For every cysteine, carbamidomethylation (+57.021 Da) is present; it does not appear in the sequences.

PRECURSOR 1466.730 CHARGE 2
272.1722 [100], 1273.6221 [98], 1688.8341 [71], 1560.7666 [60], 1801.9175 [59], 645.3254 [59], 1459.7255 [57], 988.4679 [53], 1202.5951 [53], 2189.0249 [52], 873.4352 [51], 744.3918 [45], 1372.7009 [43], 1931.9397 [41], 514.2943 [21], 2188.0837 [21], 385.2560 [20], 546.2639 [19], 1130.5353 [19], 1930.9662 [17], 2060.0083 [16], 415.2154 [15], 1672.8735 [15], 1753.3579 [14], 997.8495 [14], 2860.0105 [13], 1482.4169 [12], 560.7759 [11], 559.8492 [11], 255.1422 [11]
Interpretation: VMVDSLVEQEIQTSVATLDETEELPR picked at isotope +1
Confidence in the match: fairly confident, 90%
Mods: none
Peak annotations: 272.1722 is y2, 385.2560 is y3, 514.2943 is y4, 988.4679 is y8, 1202.5951 is y10, 1273.6221 is y11, 1372.7009 is y12, 1459.7255 is y13, 1560.7666 is y14, 1688.8341 is y15, 1801.9175 is y16, 1930.9662 is y17, 645.3254 is b6, 744.3918 is b7, 873.4352 is b8, 1130.5353 is b10, 2188.0837 is b20, 255.1422 is y2-NH3, 415.2154 is int. VDSL

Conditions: organism=Homo sapiens. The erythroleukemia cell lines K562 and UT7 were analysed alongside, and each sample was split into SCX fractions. Sample conditions: material: cord blood-derived erythroid cells; fraction: SCX fraction 3; method: Q Exactive, label-free. Proteins were proteolysed with trypsin. These are HCD spectra.